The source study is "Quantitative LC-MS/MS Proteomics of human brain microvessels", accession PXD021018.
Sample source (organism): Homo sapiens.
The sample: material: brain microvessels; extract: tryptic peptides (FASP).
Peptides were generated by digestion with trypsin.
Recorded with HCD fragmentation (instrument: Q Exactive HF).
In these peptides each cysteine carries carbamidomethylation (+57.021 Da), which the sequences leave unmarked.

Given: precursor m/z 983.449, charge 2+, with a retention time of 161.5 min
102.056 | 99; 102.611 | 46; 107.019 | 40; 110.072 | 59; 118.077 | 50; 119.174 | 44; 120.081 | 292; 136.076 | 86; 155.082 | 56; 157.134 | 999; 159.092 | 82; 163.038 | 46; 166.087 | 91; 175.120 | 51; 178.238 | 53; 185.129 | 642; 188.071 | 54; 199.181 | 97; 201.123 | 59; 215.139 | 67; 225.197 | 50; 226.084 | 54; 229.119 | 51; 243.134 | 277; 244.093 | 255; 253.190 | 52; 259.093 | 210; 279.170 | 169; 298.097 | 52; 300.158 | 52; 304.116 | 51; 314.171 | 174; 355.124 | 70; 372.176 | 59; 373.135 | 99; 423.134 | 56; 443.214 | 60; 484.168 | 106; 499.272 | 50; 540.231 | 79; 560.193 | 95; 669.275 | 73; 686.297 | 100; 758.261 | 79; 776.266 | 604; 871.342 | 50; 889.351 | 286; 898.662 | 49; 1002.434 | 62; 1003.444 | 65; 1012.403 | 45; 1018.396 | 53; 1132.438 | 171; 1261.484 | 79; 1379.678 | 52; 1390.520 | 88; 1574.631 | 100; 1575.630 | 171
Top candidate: ALEENEISEHCFDLIF (90%)
PTMs: only the fixed ones
Explained intensity: 48%
Backbone bonds with an ion: 7 of 15
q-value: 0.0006
Source protein: Coatomer subunit delta (ARCN1, P48444)
Taxon: Homo sapiens
Observed mass: 1964.883 Da
Residues the ladder does not order: A1-L2, N5-E6, I7-D13
Labelled peaks:
ion	m/z
a2	157.134
b2	185.129
Imm-F	120.081
b3	314.171
b13 13C	1575.630
y2	279.170
b13	1574.631
b6	686.297
Imm-E	102.056
internal EEN	373.135
internal HCFD	560.193
y1	166.087
b5-NH3	540.231
b6-NH3	669.275
internal EEN-H2O	355.124
b4	443.214
internal LEE	372.176
Imm-H	110.072
internal CFD	423.134